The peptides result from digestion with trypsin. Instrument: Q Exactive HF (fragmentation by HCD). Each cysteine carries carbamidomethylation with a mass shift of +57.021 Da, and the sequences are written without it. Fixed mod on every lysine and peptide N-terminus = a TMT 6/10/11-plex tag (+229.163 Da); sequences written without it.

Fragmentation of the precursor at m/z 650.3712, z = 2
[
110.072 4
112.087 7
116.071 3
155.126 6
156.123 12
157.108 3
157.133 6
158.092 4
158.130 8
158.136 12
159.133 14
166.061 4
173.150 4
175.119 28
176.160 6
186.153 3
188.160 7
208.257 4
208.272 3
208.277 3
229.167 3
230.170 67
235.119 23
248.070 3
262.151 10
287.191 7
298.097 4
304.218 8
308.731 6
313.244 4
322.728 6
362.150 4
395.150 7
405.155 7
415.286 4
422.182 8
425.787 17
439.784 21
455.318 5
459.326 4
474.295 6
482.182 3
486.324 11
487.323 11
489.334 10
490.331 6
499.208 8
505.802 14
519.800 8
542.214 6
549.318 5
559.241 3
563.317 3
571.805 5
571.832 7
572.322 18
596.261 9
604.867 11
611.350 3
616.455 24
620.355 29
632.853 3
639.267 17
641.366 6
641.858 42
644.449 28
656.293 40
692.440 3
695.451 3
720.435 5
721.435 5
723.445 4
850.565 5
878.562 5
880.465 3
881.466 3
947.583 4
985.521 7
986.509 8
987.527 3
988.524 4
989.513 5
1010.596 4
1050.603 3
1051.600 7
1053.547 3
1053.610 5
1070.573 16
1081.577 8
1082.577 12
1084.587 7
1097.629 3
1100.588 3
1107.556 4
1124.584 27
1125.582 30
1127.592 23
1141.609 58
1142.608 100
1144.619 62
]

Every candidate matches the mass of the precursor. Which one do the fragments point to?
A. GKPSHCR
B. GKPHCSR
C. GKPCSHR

Answer: B
A count of matched b and y ions gives 6 for A, 11 for B and 6 for C.

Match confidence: 0.99
Peak identities:
110.072,imm(H)
112.087,imm(R-NH3)
157.108,y1-H2O
158.092,y1-NH3
175.119,y1
230.170,cleaved tag
262.151,y2
287.191,b1
395.150,internal PHC
405.155,y3-NH3
422.182,y3
439.784,b4 2+
482.182,internal PHCS
519.800,b5 2+
542.214,y4-NH3
559.241,y4
563.317,b6 2+
616.455,a2
639.267,y5-NH3
641.366,parent-H2O 2+
641.858,parent-NH3 2+
644.449,b2
656.293,y5
850.565,a4
878.562,b4